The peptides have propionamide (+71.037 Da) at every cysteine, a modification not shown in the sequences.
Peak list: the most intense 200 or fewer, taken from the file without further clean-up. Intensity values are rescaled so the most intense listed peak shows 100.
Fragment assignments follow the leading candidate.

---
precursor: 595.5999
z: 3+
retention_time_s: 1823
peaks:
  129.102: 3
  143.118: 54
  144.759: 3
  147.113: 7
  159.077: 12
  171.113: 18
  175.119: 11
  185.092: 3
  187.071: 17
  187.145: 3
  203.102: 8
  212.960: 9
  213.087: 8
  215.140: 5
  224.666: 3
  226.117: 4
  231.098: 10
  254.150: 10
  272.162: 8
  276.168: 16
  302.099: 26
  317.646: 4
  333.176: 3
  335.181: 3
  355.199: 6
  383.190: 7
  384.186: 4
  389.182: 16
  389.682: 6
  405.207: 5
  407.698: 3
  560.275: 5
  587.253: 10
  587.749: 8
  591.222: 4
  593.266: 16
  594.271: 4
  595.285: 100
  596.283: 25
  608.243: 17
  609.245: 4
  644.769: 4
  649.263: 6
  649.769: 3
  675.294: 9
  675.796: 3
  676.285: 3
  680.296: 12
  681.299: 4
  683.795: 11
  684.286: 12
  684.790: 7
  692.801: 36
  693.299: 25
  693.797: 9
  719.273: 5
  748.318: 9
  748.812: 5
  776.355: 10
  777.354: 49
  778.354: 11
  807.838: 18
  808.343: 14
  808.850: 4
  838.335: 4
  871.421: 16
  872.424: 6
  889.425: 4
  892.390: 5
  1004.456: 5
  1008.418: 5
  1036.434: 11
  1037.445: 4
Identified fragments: 143.118: a_2, 171.113: b_2, 175.119: y_1, 185.092: internal-PS, 187.145: internal-LT-CO, 203.102: internal-TE-CO, 213.087: internal-DP, 215.140: internal-LT, 231.098: internal-TE, 254.150: b_3-H2O, 272.162: b_3, 276.168: y_2, 383.190: b_4-H2O, 389.182: y_7++, 389.682: y_7++ M+1, 405.207: y_3, 587.253: y_11++, 593.266: y_5, 594.271: y_5 M+1, 608.243: internal-PNHGSD, 609.245: internal-PNHGSD M+1, 680.296: y_6, 681.299: y_6 M+1, 683.795: y_13-H2O++, 684.286: y_13-NH3++, 684.790: y_13-NH3++ M+1, 692.801: y_13++, 693.299: y_13++ M+1, 693.797: y_13++ M+2, 748.318: y_14-H2O++, 777.354: y_7, 778.354: y_7 M+1, 807.838: y_15++, 808.343: y_15++ M+1, 808.850: y_15++ M+2, 892.390: y_8, 1008.418: b_10, 1036.434: y_10, 1037.445: y_10 M+1
Ranking:
1. GLTEPNHGSDPSGMETR [confident]
Molecular formula: C71H113N23O29S
Share of listed intensity explained: 59%
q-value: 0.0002
Protein's organism: Bos taurus
Observed mass: 1783.778 Da
Peptide ends: one end was not made by the enzyme
Residues the ladder does not order: G1-L2, P5-N6, G8-S9, G13-M14

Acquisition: The origin of the sample is Bos taurus. Recorded for this sample: strain: German Holstein; material: kidney cortex and medulla; medium: total mixed ration, 15% crude protein. The peptides come from proteins digested with trypsin. Measured on Q Exactive HF.